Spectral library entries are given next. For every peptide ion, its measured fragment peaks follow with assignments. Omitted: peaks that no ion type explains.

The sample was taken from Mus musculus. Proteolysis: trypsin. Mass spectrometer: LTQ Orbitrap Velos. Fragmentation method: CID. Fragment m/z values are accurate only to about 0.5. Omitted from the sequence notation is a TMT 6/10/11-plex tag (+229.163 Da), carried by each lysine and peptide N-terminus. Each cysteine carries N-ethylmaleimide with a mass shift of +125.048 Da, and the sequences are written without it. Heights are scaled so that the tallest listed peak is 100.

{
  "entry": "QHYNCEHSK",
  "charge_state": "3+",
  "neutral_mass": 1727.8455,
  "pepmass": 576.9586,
  "m_z": [248.1, 300.7, 376.3, 463.3, 464.2, 495.3, 500.8, 565.2, 571.1, 600.4, 618.0, 633.8, 686.3, 772.4, 1129.5],
  "int": [26, 18, 22, 69, 8, 22, 19, 47, 100, 37, 14, 38, 47, 10, 27],
  "label": ["b2++", "y3++", "y1+", "y2+", "y2+ isotope", "b2+", "b5++", "b6++", "prec-H2O+++", "y3+", "y7++", "b7++", "y8++", "b4+", "b6+"]
}
Probability correct: 0.99

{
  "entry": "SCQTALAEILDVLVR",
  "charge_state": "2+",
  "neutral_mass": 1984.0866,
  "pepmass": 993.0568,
  "m_z": [486.5, 505.6, 517.1, 774.4, 956.6, 984.0, 1158.7, 1271.6, 1312.8, 1499.6, 1598.9, 1668.7],
  "int": [100, 34, 39, 49, 32, 30, 63, 33, 35, 84, 51, 34],
  "label": ["y4+", "y9-H2O++", "a2+", "b4+", "y8+", "prec-H2O++", "b8+", "b9+", "y12+", "b11+", "b12+", "y14+"]
}
Probability correct: 0.99

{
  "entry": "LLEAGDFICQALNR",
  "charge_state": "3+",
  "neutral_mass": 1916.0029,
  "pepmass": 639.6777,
  "m_z": [289.1, 402.3, 471.9, 473.4, 488.3, 544.7, 545.4, 585.4, 601.4, 602.4, 631.4, 731.3, 758.5, 812.4, 815.0, 828.4, 829.4, 830.4, 942.5, 975.5, 976.5, 1088.6],
  "int": [15, 17, 13, 24, 21, 25, 24, 10, 16, 8, 34, 10, 100, 13, 54, 29, 68, 15, 13, 46, 10, 28],
  "label": ["y2+", "y3+", "y7++", "y4+", "b7++", "b8++", "y8++", "b3+", "y5+", "y5+ isotope", "y10++", "y12++", "b11++", "y6-NH3+", "b12++", "b6+", "y6+", "y6+ isotope", "y7+", "b7+", "b7+ isotope", "b8+"]
}
Probability correct: 0.99

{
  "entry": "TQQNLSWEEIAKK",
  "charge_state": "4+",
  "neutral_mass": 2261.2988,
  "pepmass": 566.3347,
  "m_z": [367.4, 376.3, 377.2, 402.9, 451.2, 454.9, 459.5, 483.8, 524.0, 535.5, 587.5, 588.6, 608.9, 673.5, 681.4, 701.4, 702.4, 725.2, 730.1, 765.6, 814.4, 815.4, 901.5],
  "int": [48, 31, 6, 83, 21, 37, 55, 10, 76, 40, 5, 94, 44, 50, 37, 16, 6, 100, 71, 58, 21, 8, 21],
  "label": ["y2++", "y1+", "y1+ isotope", "y3++", "b6++", "y7+++", "y4++ or b2+", "y8+++", "y5++", "b7-H2O++", "b3+", "y6++", "b8++", "b9++", "y7++", "b4+", "b4+ isotope", "y8++", "b10++", "b11++", "b5+", "b5+ isotope", "b6+"]
}
Probability correct: 0.99